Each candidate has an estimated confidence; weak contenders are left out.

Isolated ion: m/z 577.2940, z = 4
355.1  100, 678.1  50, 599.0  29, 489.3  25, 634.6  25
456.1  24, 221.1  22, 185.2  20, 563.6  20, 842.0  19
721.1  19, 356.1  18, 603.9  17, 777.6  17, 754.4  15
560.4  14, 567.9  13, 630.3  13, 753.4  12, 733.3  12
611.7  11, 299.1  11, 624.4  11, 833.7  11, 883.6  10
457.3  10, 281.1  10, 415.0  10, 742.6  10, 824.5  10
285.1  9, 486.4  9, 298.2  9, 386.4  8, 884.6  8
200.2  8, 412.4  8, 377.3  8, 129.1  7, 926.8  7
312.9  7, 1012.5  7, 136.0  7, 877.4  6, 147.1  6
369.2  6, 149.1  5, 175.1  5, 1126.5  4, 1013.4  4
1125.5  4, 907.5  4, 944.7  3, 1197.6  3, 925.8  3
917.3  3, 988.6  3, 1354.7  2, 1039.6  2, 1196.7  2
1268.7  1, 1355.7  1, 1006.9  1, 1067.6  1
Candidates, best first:
* VIENPAEAQSAALEEGHAWRK	confident
Modifications: none; Chemical formula: C100H156N30O33; Calculated mass: 2305.1451 Da; Precursor mass error: +0.8 ppm; Matched intensity: 47%; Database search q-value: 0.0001
Explained peaks: 129.1 [y1-18] | 147.1 [y1] | 185.2 [a2] | 456.1 [b4] | 489.3 [y3] | 560.4 [y4] | 563.6 [y9^2] | 599.0 [y10^2] | 624.4 [b6] | 634.6 [y11^2] | 678.1 [y12^2] | 721.1 [b20^3] | 753.4 [b7] | 754.4 [y6] | 777.6 [y14^2] | 824.5 [b8] | 842.0 [y15^2] | 877.4 [y16^2] | 883.6 [y7] | 1012.5 [y8] | 1013.4 [y8 M+1] | 1039.6 [b10] | 1125.5 [y9] | 1196.7 [y10] | 1354.7 [y12] | 1355.7 [y12 M+1]

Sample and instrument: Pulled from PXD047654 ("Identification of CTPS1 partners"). Species of origin: Homo sapiens. Experimental condition: strain: HEK293T; material: cells; extract: GFP-Trap immunoprecipitate, on-bead tryptic digest. Proteins were proteolysed with trypsin. The peptide ions were fragmented by HCD; the mass spectrometer was Orbitrap Fusion. Expect fragment mass errors of up to 0.5 m/z.